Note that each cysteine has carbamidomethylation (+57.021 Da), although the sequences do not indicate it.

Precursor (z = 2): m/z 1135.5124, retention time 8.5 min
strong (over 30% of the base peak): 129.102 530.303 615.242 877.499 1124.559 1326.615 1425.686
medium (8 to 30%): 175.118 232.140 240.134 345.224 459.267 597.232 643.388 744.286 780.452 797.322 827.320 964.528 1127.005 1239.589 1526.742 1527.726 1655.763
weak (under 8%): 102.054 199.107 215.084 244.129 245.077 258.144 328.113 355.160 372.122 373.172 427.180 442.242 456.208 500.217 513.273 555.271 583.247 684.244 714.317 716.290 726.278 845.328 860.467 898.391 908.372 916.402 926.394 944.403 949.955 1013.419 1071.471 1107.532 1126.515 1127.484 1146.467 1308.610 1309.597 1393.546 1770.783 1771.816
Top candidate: (pyro)-QMEKDETVSDCSPHIANIGR 0.99
Elemental formula: C92H148N28O35S2
Monoisotopic mass: 2269.0103 Da
Error: -0.0 ppm
Explained intensity: 88%
Bond coverage: 17 of 19
Order not fixed by the main ion series: Q1-E3
Peak assignments: 175.118 [y(1)]; 232.140 [y(2)]; 345.224 [y(3)]; 459.267 [y(4)]; 530.303 [y(5)]; 643.388 [y(6)]; 780.452 [y(7)]; 877.499 [y(8)]; 964.528 [y(9)]; 1124.559 [y(10)]; 1239.589 [y(11)]; 1326.615 [y(12)]; 1425.686 [y(13)]; 1526.742 [y(14)]; 1655.763 [y(15)]; 949.955 [y(17)²⁺]; 372.122 [b(3)]; 500.217 [b(4)]; 615.242 [b(5)]; 744.286 [b(6)]; 845.328 [b(7)]; 944.403 [b(8)]; 1146.467 [b(10)]; 442.242 [y(4)-NH3]; 513.273 [y(5)-NH3]; 860.467 [y(8)-NH3]; 1107.532 [y(10)-NH3]; 1308.610 [y(12)-H2O]; 1309.597 [y(12)-NH3]; 1071.471 [y(19)-NH3²⁺]; 597.232 [b(5)-H2O]; 726.278 [b(6)-H2O]; 827.320 [b(7)-H2O]; 926.394 [b(8)-H2O]; 1013.419 [b(9)-H2O]; 215.084 [a(2)]; 716.290 [a(6)]; 916.402 [a(8)]; 1126.515 [prec-H2O²⁺]; 1127.005 [prec-NH3²⁺]; 240.134 [int EK-H2O]; 244.129 [int KD]; 245.077 [int DE]; 258.144 [int EK]; 355.160 [int EKD-H2O]; 373.172 [int EKD]; 102.054 [E immonium]

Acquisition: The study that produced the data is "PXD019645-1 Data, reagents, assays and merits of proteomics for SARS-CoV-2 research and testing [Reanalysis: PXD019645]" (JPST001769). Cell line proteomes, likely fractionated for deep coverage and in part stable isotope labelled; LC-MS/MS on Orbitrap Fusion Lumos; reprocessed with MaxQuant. Enzyme used for proteolysis: trypsin. Instrument of acquisition: Orbitrap Fusion Lumos.